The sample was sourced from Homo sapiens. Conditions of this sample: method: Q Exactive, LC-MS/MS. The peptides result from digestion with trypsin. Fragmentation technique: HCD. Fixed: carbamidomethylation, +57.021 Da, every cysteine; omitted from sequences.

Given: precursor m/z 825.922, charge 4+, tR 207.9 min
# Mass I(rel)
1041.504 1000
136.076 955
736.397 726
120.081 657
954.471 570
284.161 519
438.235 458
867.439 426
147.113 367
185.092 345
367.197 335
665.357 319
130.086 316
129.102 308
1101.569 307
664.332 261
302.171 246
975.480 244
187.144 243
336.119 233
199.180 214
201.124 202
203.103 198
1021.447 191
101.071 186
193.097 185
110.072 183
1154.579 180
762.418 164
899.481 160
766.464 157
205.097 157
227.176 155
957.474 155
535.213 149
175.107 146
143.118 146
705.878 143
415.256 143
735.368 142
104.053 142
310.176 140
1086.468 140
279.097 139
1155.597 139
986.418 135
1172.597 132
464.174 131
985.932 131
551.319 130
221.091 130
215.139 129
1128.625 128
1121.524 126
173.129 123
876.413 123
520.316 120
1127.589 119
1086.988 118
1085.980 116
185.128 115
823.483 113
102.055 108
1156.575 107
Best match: TTVLAM(+15.99)DQVPRVTIAQGYDALSSMANIAGYK
Chance of being right: 0.99
Modified residues: oxidation on M6
Molecular formula: C143H234N38O47S2
Calculated monoisotopic mass: 3299.6530 Da
From protein: NAD(P) transhydrogenase, mitochondrial (NNT, Q13423)
Neutral mass: 3299.659 Da
Interpreted peaks: {"imm Q": 101.071, "imm M": 104.053, "y1-H2O": 129.102, "y1-NH3": 130.086, "imm Y": 136.076, "y1": 147.113, "TV-CO internal": 173.129, "a2": 175.107, "b2-H2O": 185.092, "LA internal": 185.128, "TI-CO internal": 187.144, "GY-CO internal": 193.097, "TV internal": 201.124, "b2": 203.103, "TI internal": 215.139, "GY internal": 221.091, "YD internal": 279.097, "b3-H2O": 284.161, "b3": 302.171, "y2": 310.176, "GYD internal": 336.119, "y3": 367.197, "b4": 415.256, "y4": 438.235, "QGYD internal": 464.174, "y5": 551.319, "y6": 665.357, "b13-H2O 2+": 705.878, "y7": 736.397, "b14-H2O 2+": 762.418, "y8": 867.439, "b8": 876.413, "b17 2+": 899.481, "y9": 954.471, "b9-H2O": 957.474, "b9": 975.480, "y10": 1041.504, "y11": 1154.579}